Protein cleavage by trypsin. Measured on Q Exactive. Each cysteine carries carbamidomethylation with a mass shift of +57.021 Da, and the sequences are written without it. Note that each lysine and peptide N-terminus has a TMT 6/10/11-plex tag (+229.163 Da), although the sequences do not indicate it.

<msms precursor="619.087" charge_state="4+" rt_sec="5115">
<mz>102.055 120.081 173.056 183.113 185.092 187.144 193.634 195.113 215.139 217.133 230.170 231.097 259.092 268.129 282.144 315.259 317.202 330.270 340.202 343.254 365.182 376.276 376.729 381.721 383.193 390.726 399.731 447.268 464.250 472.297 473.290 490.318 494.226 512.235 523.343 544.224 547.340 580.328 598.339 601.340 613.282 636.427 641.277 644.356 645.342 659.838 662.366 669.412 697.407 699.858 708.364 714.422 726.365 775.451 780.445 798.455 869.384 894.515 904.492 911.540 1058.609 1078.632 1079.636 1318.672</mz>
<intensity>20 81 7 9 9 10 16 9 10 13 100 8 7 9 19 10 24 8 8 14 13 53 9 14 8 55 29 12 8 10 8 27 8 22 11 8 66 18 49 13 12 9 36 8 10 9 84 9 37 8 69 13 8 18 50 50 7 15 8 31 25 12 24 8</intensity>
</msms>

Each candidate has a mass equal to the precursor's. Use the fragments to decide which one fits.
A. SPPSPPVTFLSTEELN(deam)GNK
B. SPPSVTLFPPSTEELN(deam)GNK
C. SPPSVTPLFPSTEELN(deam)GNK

Option B.

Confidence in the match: very high, 99%
Peak identities:
102.055: imm(E)
120.081: imm(F)
173.056: internal-N(deam)G
185.092: internal-PS
187.144: internal-TL-CO
195.113: internal-PP
215.139: internal-TL
230.170: intact tag
231.097: internal-TE
259.092: internal-EE
282.144: internal-PPS
317.202: b1
376.276: y1
383.193: internal-PPST
473.290: y2-NH3
490.318: y2
512.235: internal-PPSTE
544.224: internal-PSTEE
547.340: y3
580.328: b4-H2O
598.339: b4
641.277: internal-PPSTEE
644.356: y4-H2O
645.342: y4-NH3
659.838: y10^2+
662.366: y4
669.412: a5
697.407: b5
699.858: y11-NH3^2+
708.364: y11^2+
775.451: y5
780.445: b6-H2O
798.455: b6
904.492: y6
911.540: b7
1058.609: b8
1318.672: y10